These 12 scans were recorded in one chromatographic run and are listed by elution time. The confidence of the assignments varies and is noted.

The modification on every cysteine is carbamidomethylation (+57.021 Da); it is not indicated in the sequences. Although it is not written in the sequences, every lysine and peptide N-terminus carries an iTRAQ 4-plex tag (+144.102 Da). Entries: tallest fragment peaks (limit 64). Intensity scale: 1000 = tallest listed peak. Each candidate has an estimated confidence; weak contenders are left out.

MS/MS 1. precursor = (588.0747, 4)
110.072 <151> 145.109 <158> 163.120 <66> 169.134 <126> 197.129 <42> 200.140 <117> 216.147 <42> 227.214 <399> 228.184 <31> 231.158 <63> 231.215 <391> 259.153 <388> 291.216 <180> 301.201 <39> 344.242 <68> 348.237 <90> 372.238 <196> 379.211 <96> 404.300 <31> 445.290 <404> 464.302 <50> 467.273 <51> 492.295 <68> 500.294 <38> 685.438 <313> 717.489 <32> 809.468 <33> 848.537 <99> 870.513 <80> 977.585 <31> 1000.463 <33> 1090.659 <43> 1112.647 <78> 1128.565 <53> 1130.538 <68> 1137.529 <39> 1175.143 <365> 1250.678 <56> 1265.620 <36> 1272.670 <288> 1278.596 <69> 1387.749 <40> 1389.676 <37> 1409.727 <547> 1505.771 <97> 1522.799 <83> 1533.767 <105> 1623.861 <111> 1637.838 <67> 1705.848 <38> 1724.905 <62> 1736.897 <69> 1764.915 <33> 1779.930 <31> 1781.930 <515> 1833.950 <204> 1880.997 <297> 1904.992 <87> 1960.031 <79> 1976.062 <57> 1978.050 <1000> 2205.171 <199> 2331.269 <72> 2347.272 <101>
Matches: {"NIPVGTTIHCIEMKPGK and a sodium ion in place of a proton (+21.982 Da), position not fixed by the fragments": "90%"}
Peak identities: 291.22 y1 | 348.24 y2 | 445.29 y3 | 717.49 y4 | 1112.65 y7 | 1272.67 y8 | 1409.73 y9 | 1623.86 y11 | 1724.91 y12 | 1781.93 y13 | 1881.00 y14 | 1978.05 y15 | 259.15 b1 | 372.24 b2 | 1904.99 b14 | 1764.92 y13-NH3 | 1960.03 y15-H2O | 809.47 b7-H2O | 231.16 a1 | 344.24 a2 | 1175.14 prec++ | 169.13 internal PV-CO | 197.13 internal PV | 110.07 Imm-H | 145.11 whole tag

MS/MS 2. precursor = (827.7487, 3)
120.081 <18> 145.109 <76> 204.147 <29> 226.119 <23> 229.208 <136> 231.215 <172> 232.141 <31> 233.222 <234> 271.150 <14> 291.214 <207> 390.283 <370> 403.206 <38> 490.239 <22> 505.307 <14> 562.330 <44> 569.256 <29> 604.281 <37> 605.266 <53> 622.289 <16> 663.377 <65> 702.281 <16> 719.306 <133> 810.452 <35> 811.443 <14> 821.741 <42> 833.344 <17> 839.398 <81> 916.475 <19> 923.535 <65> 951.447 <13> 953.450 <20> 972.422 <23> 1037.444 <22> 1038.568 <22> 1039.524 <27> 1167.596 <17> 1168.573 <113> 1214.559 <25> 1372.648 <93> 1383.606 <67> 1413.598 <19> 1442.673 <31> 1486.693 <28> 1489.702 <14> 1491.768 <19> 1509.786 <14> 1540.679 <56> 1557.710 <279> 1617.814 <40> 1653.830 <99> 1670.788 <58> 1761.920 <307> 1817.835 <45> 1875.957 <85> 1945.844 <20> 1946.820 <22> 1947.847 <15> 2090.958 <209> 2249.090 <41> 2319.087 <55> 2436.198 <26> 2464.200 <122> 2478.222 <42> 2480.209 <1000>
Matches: {"SGNSNN(deam)NRPQVEDLFTGDVK isolated at M+1": "65%", "SGNSN(deam)NNRPQVEDLFTGDVK isolated at M+1": "25%"}
Peak identities (top candidate): 291.21 y1 | 390.28 y2 | 505.31 y3 | 562.33 y4 | 663.38 y5 | 810.45 y6 | 923.54 y7 | 1038.57 y8 | 1167.60 y9 | 1491.77 y12 | 1761.92 y14 | 1039.52 y17++ | 2249.09 y19 | 232.14 b1 | 403.21 b3 | 490.24 b4 | 604.28 b5 | 719.31 b6 | 833.34 b7 | 1214.56 b10 | 1442.67 b12 | 1557.71 b13 | 1670.79 b14 | 1817.84 b15 | 2090.96 b18 | 271.15 b2-H2O | 702.28 b6-NH3 | 972.42 b8-NH3 | 1540.68 b13-NH3 | 951.45 b16-NH3++ | 204.15 a1 | 821.74 prec-NH3+++ | 2480.21 prec | 226.12 internal PQ | 569.26 internal PQVED | 120.08 Imm-F | 145.11 whole tag

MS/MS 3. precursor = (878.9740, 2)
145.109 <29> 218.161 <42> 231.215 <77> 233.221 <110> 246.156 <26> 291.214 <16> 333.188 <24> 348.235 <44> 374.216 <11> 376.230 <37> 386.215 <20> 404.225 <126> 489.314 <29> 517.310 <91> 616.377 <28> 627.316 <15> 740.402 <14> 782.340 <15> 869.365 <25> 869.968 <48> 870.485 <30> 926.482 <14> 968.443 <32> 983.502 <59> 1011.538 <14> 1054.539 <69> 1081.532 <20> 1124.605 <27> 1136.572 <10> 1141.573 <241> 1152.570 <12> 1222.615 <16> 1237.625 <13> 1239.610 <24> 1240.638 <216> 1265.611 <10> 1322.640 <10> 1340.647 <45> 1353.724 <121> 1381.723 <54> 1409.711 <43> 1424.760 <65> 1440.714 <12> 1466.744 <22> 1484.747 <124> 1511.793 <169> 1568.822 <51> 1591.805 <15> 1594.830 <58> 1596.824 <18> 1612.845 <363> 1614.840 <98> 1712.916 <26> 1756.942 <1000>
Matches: {"TSALVSAGWLQEGK and a sodium ion in place of a proton (+21.982 Da), position not fixed by the fragments": "90%"}
Peak identities: 291.21 y1 | 348.24 y2 | 627.32 y4 | 740.40 y5 | 926.48 y6 | 983.50 y7 | 1054.54 y8 | 1141.57 y9 | 1240.64 y10 | 1353.72 y11 | 1424.76 y12 | 1511.79 y13 | 246.16 b1 | 333.19 b2 | 404.23 b3 | 517.31 b4 | 616.38 b5 | 1409.71 b12 | 1466.74 b13 | 386.22 b3-H2O | 218.16 a1 | 376.23 a3 | 489.31 a4 | 1381.72 a12 | 869.97 prec-H2O++ | 1756.94 prec | 145.11 whole tag

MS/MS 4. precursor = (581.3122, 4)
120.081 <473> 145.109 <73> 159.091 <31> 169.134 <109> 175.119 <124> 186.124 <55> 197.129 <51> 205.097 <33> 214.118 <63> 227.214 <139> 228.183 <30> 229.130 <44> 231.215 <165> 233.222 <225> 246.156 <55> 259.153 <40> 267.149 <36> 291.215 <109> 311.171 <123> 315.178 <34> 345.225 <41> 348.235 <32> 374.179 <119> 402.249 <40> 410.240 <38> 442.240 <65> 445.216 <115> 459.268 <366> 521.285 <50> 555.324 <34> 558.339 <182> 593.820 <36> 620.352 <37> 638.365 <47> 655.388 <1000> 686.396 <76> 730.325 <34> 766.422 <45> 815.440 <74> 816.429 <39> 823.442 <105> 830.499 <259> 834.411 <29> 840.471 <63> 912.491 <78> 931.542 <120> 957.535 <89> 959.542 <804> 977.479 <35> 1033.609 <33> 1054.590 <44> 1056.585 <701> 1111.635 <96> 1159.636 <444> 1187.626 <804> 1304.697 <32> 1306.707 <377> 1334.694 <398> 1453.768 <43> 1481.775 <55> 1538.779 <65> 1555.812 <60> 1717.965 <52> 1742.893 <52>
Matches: {"NDALKEPMFFGQPVNVAR isolated at M+1": "99%"}
Monoisotopic mass: 2320.2242 Da | Intensity explained: 81% | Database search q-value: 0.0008
Peak identities: 175.12 y1 | 246.16 y2 | 345.23 y3 | 459.27 y4 | 558.34 y5 | 655.39 y6 | 840.47 y8 | 259.15 b1 | 374.18 b2 | 445.22 b3 | 830.50 b5 | 959.54 b6 | 1056.59 b7 | 1187.63 b8 | 1334.69 b9 | 1481.78 b10 | 1538.78 b11 | 229.13 y2-NH3 | 442.24 y4-NH3 | 638.37 y6-NH3 | 766.42 y7-NH3 | 823.44 y8-NH3 | 931.54 a6 | 1159.64 a8 | 1306.71 a9 | 1453.77 a10 | 169.13 internal PV-CO | 186.12 internal VN-CO | 197.13 internal PV | 205.10 internal FG | 214.12 internal VN | 311.17 internal PVN | 402.25 internal KE | 410.24 internal PVNV | 120.08 Imm-F | 145.11 whole tag

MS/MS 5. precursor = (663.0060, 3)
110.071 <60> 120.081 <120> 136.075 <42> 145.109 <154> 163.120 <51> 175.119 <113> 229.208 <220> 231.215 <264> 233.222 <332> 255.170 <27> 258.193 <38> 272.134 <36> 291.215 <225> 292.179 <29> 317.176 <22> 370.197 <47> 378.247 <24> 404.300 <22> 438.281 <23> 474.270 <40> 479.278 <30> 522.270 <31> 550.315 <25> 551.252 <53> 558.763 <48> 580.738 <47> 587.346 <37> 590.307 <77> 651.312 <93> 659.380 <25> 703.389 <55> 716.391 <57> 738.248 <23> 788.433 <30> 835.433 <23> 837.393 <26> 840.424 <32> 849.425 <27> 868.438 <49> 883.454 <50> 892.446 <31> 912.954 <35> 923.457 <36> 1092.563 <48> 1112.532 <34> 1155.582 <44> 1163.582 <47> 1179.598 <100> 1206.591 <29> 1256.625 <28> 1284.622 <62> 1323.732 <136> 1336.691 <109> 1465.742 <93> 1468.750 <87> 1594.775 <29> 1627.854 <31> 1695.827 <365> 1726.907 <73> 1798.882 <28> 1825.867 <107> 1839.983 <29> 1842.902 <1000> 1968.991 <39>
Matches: {"FTEEIAGLQEIAMVNR, carrying a sodium ion in place of a proton (+21.982 Da) at an undetermined site": "90%"}
Peak identities: 175.12 y1 | 590.31 y5 | 703.39 y6 | 1336.69 y12 | 1465.74 y13 | 1594.78 y14 | 1695.83 y15 | 292.18 b1 | 522.27 b3 | 651.31 b4 | 835.43 b6 | 892.45 b7 | 1284.62 b10 | 1468.75 b12 | 272.13 y2-NH3 | 837.39 y7-NH3 | 1206.59 y11-NH3 | 1256.63 a10 | 120.08 Imm-F | 145.11 whole tag

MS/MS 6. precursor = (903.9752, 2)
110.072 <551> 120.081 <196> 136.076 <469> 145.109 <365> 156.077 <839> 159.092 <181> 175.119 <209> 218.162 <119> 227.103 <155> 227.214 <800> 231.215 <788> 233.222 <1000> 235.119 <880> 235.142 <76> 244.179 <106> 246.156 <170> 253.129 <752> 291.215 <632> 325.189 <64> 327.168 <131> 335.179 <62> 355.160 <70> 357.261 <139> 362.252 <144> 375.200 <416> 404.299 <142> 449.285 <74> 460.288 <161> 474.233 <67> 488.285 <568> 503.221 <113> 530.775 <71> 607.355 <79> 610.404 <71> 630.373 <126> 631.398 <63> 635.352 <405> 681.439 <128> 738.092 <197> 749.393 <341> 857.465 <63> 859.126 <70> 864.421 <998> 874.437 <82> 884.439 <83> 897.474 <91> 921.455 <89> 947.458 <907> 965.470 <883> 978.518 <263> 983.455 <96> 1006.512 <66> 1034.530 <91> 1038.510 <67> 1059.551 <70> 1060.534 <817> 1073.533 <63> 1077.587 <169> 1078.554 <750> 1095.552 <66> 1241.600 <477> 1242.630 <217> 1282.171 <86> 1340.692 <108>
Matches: {"TELFNDTIYVLTPH": "99%"}
Monoisotopic mass: 1805.9322 Da | Mass error: +2.0 ppm | Intensity explained: 58% | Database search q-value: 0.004 | Cleavage: one end was not made by the enzyme
Peak identities: 156.08 y1 | 253.13 y2 | 246.16 b1 | 375.20 b2 | 488.29 b3 | 635.35 b4 | 749.39 b5 | 864.42 b6 | 965.47 b7 | 1078.55 b8 | 1340.69 b10 | 235.12 y2-H2O | 947.46 b7-H2O | 1060.53 b8-H2O | 218.16 a1 | 460.29 a3 | 607.36 a4 | 110.07 Imm-H | 120.08 Imm-F | 136.08 Imm-Y | 145.11 whole tag

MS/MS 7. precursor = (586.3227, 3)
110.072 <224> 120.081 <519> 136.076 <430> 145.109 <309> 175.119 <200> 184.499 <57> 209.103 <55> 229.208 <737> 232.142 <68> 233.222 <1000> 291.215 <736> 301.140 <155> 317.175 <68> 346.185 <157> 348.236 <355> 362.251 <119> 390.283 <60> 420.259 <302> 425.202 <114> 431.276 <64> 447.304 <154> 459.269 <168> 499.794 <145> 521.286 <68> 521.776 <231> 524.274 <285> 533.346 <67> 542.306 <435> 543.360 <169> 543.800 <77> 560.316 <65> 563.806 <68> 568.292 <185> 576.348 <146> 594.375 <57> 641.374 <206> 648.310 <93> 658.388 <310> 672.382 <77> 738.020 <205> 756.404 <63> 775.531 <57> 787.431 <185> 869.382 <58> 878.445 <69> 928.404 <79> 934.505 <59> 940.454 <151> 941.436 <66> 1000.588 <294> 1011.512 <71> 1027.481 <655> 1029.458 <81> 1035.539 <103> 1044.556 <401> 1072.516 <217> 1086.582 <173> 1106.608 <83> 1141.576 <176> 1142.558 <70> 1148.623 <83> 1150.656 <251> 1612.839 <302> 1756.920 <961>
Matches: {"SNLTVYFEN(deam)GVLVR isolated at M+1": "65%"}
Peak identities: 175.12 y1 | 543.36 y5 | 658.39 y6 | 787.43 y7 | 934.51 y8 | 232.14 b1 | 346.19 b2 | 459.27 b3 | 560.32 b4 | 542.31 b4-H2O | 641.37 b5-H2O | 431.28 a3 | 120.08 Imm-F | 136.08 Imm-Y | 145.11 whole tag

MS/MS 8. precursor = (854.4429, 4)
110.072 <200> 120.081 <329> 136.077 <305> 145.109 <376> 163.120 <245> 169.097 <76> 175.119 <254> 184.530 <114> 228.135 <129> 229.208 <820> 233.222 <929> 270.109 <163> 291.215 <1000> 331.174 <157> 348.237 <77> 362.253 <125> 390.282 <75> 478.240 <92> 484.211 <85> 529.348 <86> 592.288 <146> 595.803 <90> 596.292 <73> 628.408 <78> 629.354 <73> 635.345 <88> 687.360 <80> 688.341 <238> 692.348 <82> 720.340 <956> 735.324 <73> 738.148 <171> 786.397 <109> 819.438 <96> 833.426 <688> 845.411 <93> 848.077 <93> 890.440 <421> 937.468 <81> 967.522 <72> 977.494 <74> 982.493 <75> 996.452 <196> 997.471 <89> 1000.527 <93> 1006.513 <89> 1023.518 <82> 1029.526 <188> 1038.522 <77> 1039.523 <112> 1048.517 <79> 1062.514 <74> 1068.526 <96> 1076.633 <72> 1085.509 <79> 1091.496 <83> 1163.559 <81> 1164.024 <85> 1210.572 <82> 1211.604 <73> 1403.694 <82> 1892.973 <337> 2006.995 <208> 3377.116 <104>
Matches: {"ADFNQILTPGDVDGGIINVVNEIPAGSNHK with a sodium ion in place of a proton (+21.982 Da) (unlocalised)": "40%"}
Peak identities: 291.22 y1 | 629.35 y4 | 1000.53 y18++ | 331.17 b2 | 478.24 b3 | 592.29 b4 | 720.34 b5 | 833.43 b6 | 1892.97 b17 | 2007.00 b18 | 692.35 a5 | 228.14 internal GGI | 270.11 internal PGD | 110.07 Imm-H | 120.08 Imm-F | 145.11 whole tag

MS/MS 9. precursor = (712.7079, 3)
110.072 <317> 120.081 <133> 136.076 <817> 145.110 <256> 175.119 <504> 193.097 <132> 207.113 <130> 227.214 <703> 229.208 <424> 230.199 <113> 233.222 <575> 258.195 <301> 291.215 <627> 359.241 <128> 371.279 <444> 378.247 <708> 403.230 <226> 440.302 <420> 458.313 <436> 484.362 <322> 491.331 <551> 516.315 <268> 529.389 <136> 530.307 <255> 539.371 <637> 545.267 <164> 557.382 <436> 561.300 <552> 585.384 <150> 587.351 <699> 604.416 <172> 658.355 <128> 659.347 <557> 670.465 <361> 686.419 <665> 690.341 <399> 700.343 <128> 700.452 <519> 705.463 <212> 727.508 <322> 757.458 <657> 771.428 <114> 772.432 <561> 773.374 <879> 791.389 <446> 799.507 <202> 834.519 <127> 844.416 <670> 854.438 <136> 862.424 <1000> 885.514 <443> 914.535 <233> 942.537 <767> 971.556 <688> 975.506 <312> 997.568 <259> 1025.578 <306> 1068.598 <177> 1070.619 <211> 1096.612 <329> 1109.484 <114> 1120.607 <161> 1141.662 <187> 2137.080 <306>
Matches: {"TISDETALAM(ox)GLIENLQR isolated at M+1": "99%"}
Monoisotopic mass: 2134.1062 Da | Intensity explained: 34% | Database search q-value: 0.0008
Peak identities: 175.12 y1 | 530.31 y4 | 659.35 y5 | 772.43 y6 | 885.51 y7 | 942.54 y8 | 359.24 b2 | 561.30 b4 | 690.34 b5 | 791.39 b6 | 862.42 b7 | 975.51 b8 | 1025.58 y9-CH4SO | 1096.61 y10-CH4SO | 773.37 b6-H2O | 844.42 b7-H2O | 145.11 whole tag

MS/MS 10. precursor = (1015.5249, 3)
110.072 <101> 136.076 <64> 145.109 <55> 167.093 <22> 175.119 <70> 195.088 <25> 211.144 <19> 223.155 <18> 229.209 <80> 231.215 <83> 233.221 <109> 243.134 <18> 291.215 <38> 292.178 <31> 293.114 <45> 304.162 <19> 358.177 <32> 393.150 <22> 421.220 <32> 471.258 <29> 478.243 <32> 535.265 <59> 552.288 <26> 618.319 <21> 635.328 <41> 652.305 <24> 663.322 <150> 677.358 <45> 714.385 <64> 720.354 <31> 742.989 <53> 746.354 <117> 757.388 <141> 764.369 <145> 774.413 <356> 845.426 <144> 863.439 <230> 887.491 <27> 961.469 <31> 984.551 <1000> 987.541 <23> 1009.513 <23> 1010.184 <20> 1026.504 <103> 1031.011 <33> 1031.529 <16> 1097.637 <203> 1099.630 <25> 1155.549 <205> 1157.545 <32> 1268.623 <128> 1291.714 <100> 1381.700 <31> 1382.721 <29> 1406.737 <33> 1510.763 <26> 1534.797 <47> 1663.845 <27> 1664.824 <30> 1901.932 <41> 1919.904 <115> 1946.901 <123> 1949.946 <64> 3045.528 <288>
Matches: {"FEGGQTVYELLEQN(deam)GHLPLPPYIER": "99%"}
Monoisotopic mass: 3043.5413 Da | Mass error: +3.8 ppm | Intensity explained: 74% | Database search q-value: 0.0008
Peak identities: 175.12 y1 | 304.16 y2 | 677.36 y5 | 774.41 y6 | 887.49 y7 | 984.55 y8 | 1097.64 y9 | 1291.71 y11 | 1406.74 y12 | 1534.80 y13 | 1663.85 y14 | 292.18 b1 | 421.22 b2 | 478.24 b3 | 535.27 b4 | 663.32 b5 | 764.37 b6 | 863.44 b7 | 1026.50 b8 | 1155.55 b9 | 1268.62 b10 | 1381.70 b11 | 1510.76 b12 | 1031.01 b17++ | 757.39 y6-NH3 | 746.35 b6-H2O | 845.43 b7-H2O | 635.33 a5 | 1009.51 prec-H2O+++ | 167.09 internal GH-CO | 195.09 internal GH | 211.14 internal LP | 243.13 internal EL | 293.11 internal YE | 358.18 internal PPY | 471.26 internal LPPY | 110.07 Imm-H | 136.08 Imm-Y | 145.11 whole tag

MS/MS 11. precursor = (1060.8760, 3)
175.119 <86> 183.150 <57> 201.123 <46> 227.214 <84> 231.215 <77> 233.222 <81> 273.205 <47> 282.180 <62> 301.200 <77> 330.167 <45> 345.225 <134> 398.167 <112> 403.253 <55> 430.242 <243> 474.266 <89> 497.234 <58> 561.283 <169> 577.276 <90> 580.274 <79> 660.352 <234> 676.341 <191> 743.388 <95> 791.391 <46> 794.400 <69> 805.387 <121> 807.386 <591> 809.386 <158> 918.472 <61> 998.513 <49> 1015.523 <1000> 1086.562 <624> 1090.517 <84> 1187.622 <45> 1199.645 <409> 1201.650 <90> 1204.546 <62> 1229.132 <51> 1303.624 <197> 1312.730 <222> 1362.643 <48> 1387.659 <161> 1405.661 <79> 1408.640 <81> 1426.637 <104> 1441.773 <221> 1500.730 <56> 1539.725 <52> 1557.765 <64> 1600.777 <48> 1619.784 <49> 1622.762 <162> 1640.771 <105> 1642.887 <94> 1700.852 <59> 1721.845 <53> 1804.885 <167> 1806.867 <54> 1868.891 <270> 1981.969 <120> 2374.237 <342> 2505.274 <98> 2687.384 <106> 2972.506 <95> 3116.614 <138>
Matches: no peptide assigned

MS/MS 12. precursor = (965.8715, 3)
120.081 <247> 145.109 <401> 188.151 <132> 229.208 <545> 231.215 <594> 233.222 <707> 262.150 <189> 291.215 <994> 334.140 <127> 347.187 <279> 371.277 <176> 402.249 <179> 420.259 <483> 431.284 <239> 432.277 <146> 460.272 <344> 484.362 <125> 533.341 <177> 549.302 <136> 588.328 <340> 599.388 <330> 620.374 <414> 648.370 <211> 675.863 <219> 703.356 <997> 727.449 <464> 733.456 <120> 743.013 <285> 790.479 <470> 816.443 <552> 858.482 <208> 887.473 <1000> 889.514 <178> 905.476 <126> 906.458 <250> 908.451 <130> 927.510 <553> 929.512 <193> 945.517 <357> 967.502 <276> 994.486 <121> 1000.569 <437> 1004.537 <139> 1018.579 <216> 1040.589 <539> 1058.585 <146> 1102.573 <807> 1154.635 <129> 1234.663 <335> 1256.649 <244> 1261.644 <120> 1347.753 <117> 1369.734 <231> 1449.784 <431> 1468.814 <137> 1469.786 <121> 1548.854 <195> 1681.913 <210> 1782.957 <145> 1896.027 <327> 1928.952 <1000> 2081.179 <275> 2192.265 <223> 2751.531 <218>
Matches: no confident match

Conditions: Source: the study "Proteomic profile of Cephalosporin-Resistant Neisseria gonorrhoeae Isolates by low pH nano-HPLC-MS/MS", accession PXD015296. Species sampled: Neisseria gonorrhoeae. Experimental condition: material: cells; medium: GC agar; time: 20 h growth; extract: whole-cell lysate, tryptic peptides; itraq channels: reference strain ATCC 49226 (114) and three cephalosporin-resistant clinical isolates (115, 116, 117). Protease: trypsin. Which instrument? Q Exactive.